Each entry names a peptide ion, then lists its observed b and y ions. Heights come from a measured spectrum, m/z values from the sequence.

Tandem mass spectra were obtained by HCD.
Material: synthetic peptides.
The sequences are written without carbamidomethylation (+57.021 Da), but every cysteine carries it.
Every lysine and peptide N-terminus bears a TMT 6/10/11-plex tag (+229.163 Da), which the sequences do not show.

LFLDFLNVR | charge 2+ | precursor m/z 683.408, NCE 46
BEGIN PEAKS
175.119 [48] <y1>
274.187 [11] <y2>
343.254 [39] <b1>
388.230 [6] <y3>
490.323 [32] <b2>
501.314 [5] <y4>
603.407 [13] <b3>
648.383 [52] <y5>
718.434 [100] <b4>
763.410 [5] <y6>
865.502 [18] <b5>
876.494 [3] <y7>
978.586 [3] <b6>
1023.562 [5] <y8>
1092.629 [1] <b7>
END PEAKS

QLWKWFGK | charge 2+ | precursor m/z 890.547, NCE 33
BEGIN PEAKS
358.229 [100] <b1>
376.276 [35] <y1>
433.297 [72] <y2>
471.313 [73] <b2>
507.829 [14] <b4++>
562.355 [15] <y5++>
580.366 [61] <y3>
600.868 [13] <b5++>
655.395 [26] <y6++>
657.392 [40] <b3>
674.403 [26] <b6++>
702.913 [7] <b7++>
711.937 [51] <y7++>
766.445 [74] <y4>
1014.650 [52] <b4>
1123.703 [30] <y5>
1200.729 [20] <b5>
1309.782 [29] <y6>
1347.798 [19] <b6>
1404.819 [6] <b7>
1422.866 [25] <y7>
END PEAKS

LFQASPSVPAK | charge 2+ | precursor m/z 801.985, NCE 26
BEGIN PEAKS
343.254 [34] <b1>
376.276 [18] <y1>
447.313 [1] <y2>
490.323 [22] <b2>
544.366 [100] <y3>
618.381 [29] <b3>
643.434 [7] <y4>
689.418 [32] <b4>
730.466 [4] <y5>
776.450 [55] <b5>
827.519 [61] <y6>
914.551 [28] <y7>
960.535 [10] <b7>
985.588 [20] <y8>
1059.604 [41] <b8>
1113.646 [12] <y9>
1227.693 [6] <b10>
1260.715 [18] <y10>
END PEAKS

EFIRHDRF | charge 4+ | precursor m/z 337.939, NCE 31
BEGIN PEAKS
166.086 [5] <y1>
287.640 [11] <y4++>
322.187 [32] <y2>
359.213 [100] <b1>
365.691 [37] <y5++>
388.237 [10] <b4++>
395.223 [2] <b7+++>
422.233 [65] <y6++>
437.214 [33] <y3>
495.767 [14] <y7++>
506.281 [34] <b2>
514.280 [3] <b6++>
574.273 [27] <y4>
619.365 [9] <b3>
END PEAKS

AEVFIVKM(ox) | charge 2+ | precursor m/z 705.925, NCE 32
BEGIN PEAKS
166.053 [1] <y1>
301.207 [18] <b1>
430.250 [44] <b2>
523.311 [12] <y2>
529.318 [41] <b3>
622.380 [16] <y3>
623.402 [100] <b7++>
676.387 [51] <b4>
735.464 [10] <y4>
789.471 [53] <b5>
882.532 [19] <y5>
888.539 [43] <b6>
981.600 [11] <y6>
1110.643 [9] <y7>
END PEAKS

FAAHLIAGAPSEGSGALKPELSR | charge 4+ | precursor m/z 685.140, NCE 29
BEGIN PEAKS
175.119 [3] <y1>
328.690 [100] <b4++>
375.235 [3] <y3>
385.232 [84] <b5++>
441.774 [27] <b6++>
448.276 [2] <b2>
477.292 [20] <b7++>
479.798 [1] <y6++>
505.803 [31] <b8++>
519.313 [25] <b3>
536.340 [1] <y7++>
541.321 [13] <b9++>
552.975 [13] <y14+++>
600.369 [2] <y9++>
601.330 [10] <y5>
643.885 [3] <y10++>
656.372 [28] <b4>
672.396 [13] <y11++>
736.917 [8] <y12++>
769.456 [10] <b5>
780.433 [14] <y13++>
828.960 [100] <y14++>
864.478 [12] <y15++>
882.540 [2] <b6>
892.989 [49] <y16++>
928.507 [61] <y17++>
953.577 [1] <b7>
958.588 [2] <y6>
985.049 [26] <y18++>
1010.598 [3] <b8>
1041.591 [4] <y19++>
1081.636 [6] <b9>
1199.731 [1] <y9>
1286.763 [1] <y10>
1343.784 [2] <y11>
1559.859 [1] <y13>
1656.912 [1] <y14>
END PEAKS

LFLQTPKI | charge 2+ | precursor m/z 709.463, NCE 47
BEGIN PEAKS
343.254 [100] <b1>
489.360 [8] <y2>
490.323 [78] <b2>
586.413 [73] <y3>
603.407 [40] <b3>
687.460 [14] <y4>
731.465 [39] <b4>
815.519 [4] <y5>
832.513 [8] <b5>
END PEAKS

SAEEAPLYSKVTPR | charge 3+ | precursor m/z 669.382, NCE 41
BEGIN PEAKS
175.119 [27] <y1>
272.172 [24] <y2>
317.202 [25] <b1>
373.219 [9] <y3>
388.239 [22] <b2>
415.276 [2] <y5++>
458.793 [3] <y6++>
472.288 [10] <y4>
517.282 [52] <b3>
540.324 [7] <y7++>
645.393 [20] <y9++>
646.325 [100] <b4>
680.911 [12] <y10++>
717.362 [96] <b5>
745.432 [5] <y11++>
767.930 [10] <b10++>
814.414 [11] <b6>
817.464 [5] <b11++>
829.546 [2] <y5>
845.472 [4] <y13++>
916.578 [12] <y6>
927.498 [16] <b7>
1079.641 [14] <y7>
1090.562 [6] <b8>
1177.594 [3] <b9>
1192.725 [8] <y8>
1289.778 [29] <y9>
1360.815 [9] <y10>
1489.858 [5] <y11>
END PEAKS

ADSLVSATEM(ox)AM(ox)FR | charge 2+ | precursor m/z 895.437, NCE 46
BEGIN PEAKS
175.119 [53] <y1>
301.207 [35] <b1>
322.187 [29] <y2>
416.234 [100] <b2>
469.223 [2] <y3>
503.266 [87] <b3>
540.260 [2] <y4>
616.350 [85] <b4>
715.419 [43] <b5>
802.451 [23] <b6>
873.488 [9] <b7>
974.536 [6] <b8>
1103.578 [3] <b9>
END PEAKS

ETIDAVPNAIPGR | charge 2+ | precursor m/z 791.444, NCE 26
BEGIN PEAKS
175.119 [9] <y1>
329.193 [54] <y3>
359.213 [35] <b1>
442.277 [8] <y4>
460.260 [21] <b2>
513.314 [4] <y5>
573.345 [19] <b3>
688.371 [100] <b4>
724.410 [54] <y7>
759.409 [38] <b5>
823.478 [16] <y8>
858.477 [93] <b6>
894.516 [84] <y9>
1009.543 [23] <y10>
1122.627 [12] <y11>
1140.610 [14] <b9>
1223.674 [27] <y12>
1253.694 [36] <b10>
END PEAKS

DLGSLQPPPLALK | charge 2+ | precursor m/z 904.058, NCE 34
BEGIN PEAKS
345.197 [21] <b1>
376.276 [27] <y1>
434.297 [8] <y6++>
458.281 [13] <b2>
482.823 [13] <y7++>
489.360 [16] <y2>
515.303 [10] <b3>
560.397 [13] <y3>
602.335 [24] <b4>
673.481 [2] <y4>
715.419 [30] <b5>
770.534 [15] <y5>
843.477 [100] <b6>
867.586 [27] <y6>
940.530 [5] <b7>
964.639 [91] <y7>
1092.698 [3] <y8>
1349.835 [2] <y11>
END PEAKS

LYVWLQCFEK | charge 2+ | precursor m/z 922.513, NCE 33
BEGIN PEAKS
343.254 [80] <b1>
376.276 [53] <y1>
505.318 [25] <y2>
506.318 [97] <b2>
605.386 [100] <b3>
652.387 [20] <y3>
791.465 [49] <b4>
812.417 [40] <y4>
904.549 [39] <b5>
940.476 [50] <y5>
1032.608 [19] <b6>
1053.560 [40] <y6>
1192.639 [6] <b7>
1239.639 [48] <y7>
1338.708 [19] <y8>
1339.707 [11] <b8>
1468.750 [6] <b9>
1501.771 [16] <y9>
END PEAKS